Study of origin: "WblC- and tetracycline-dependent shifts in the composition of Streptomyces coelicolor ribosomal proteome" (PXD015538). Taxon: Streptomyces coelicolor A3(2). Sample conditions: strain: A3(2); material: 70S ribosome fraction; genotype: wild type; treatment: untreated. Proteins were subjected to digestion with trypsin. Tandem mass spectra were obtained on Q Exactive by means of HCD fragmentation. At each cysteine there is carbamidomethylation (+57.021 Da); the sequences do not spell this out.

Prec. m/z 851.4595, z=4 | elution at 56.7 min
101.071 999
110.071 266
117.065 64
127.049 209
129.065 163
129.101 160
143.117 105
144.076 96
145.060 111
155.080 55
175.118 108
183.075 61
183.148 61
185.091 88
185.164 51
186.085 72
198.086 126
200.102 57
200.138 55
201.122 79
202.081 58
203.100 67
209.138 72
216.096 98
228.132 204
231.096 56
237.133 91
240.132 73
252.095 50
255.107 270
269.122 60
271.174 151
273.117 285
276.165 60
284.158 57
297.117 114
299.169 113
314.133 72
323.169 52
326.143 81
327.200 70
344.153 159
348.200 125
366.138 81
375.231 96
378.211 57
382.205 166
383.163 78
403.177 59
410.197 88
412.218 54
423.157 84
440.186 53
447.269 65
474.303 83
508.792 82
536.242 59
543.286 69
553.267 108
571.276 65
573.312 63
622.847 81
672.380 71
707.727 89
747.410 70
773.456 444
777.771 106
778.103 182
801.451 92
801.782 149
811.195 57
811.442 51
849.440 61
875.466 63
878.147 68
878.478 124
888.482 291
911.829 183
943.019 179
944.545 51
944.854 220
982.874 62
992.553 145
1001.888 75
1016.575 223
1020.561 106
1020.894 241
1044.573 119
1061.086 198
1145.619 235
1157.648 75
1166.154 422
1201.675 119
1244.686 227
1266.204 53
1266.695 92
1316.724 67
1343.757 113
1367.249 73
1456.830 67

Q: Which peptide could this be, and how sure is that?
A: GSQAGGIVTTEAPIHVSNVQLVVEKDGNKVVTR
ID confidence: near certain
Lower-ranked matches: none close

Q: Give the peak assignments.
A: y(1) at 175.118; y(2) at 276.165; y(3) at 375.231; y(4) at 474.303; y(7) at 773.456; y(8) at 888.482; y(9) at 1016.575; y(9)^2 at 508.792; y(10) at 1145.619; y(10)^2 at 573.312; y(11) at 1244.686; y(11)^2 at 622.847; y(12) at 1343.757; y(12)^2 at 672.380; y(13) at 1456.830; y(17)^2 at 943.019; y(18)^2 at 992.553; y(19)^2 at 1061.086; y(19)^3 at 707.727; y(21)^2 at 1166.154; y(21)^3 at 777.771; y(22)^2 at 1201.675; y(22)^3 at 801.451; y(23)^2 at 1266.204; y(24)^2 at 1316.724; y(24)^3 at 878.147; y(25)^2 at 1367.249; y(25)^3 at 911.829; y(26)^3 at 944.854; y(29)^3 at 1020.561; b(2) at 145.060; b(3) at 273.117; b(4) at 344.153; b(7) at 571.276; y(21)-NH3^2 at 1157.648; b(2)-H2O at 127.049; b(3)-H2O at 255.107; b(4)-H2O at 326.143; b(5)-H2O at 383.163; b(6)-H2O at 440.186; b(7)-H2O at 553.267; a(2) at 117.065; a(7) at 543.286; internal AG at 129.065; internal TT-H2O at 185.091; internal AGG at 186.085; internal SQ-H2O at 198.086; internal QA at 200.102; internal VQ-CO at 200.138; internal VT at 201.122; internal SN at 202.081; internal TT at 203.100; internal HV-CO at 209.138; internal SQ at 216.096; internal VQ at 228.132; internal TE at 231.096; internal HV at 237.133; internal AGGI at 299.169; internal GGIV at 327.200; internal PIH at 348.200; internal TTEA at 403.177; internal PIHV at 447.269; Q immonium at 101.071; H immonium at 110.071; y(21)^3+i at 778.103; y(22)^3+i at 801.782; y(24)^3+i at 878.478; y(29)^3+i at 1020.894; y(23)^2+i at 1266.695

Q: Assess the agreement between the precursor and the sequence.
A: Using the theoretical m/z of 851.4639, one obtains an error of -5.2 ppm.

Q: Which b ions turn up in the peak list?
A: b2, b3, b4 and b7.

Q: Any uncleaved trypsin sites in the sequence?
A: 2 altogether: after K25 and K29.

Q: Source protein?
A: Large ribosomal subunit protein uL24 (rplX, Q9L0C9), residues 53 to 85.